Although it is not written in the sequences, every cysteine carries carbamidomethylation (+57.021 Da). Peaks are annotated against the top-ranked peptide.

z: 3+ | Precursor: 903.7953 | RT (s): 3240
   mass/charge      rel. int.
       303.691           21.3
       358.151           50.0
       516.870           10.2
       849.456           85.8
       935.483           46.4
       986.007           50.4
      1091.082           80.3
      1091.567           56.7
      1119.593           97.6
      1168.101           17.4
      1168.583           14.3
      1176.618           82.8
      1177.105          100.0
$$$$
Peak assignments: y15++ (849.456) | y17++ +GD (935.483) | y18++ +T (986.007) | y20++ +PL (1091.082) | y21++ +G (1119.593) | y22++ +N (1176.618) | b3 +NGW (358.151) | y22-NH3++ (1168.101)
Peptide: NGWNGPLTGDSRPLGLNDVEDILTR
Reliability: high, 90%
Formula: C116H185N35O40
Calculated monoisotopic mass: 2708.3518 Da
Precursor mass error: +4.5 ppm
Cleavages seen: 6 of 24
Source protein: Pyrophosphate--fructose 6-phosphate 1-phosphotransferase (pfp, Q9AGC0)
Observed mass: 2708.364 Da
Residues the ladder does not order: N1-W3, P6-L7, G9-D10, S11-R25

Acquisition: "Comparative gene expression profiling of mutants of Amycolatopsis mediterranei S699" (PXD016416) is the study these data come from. Sample organism: Amycolatopsis mediterranei S699. Sample details: material: cells. Enzymatic digestion was performed using trypsin. Instrument: Q Exactive.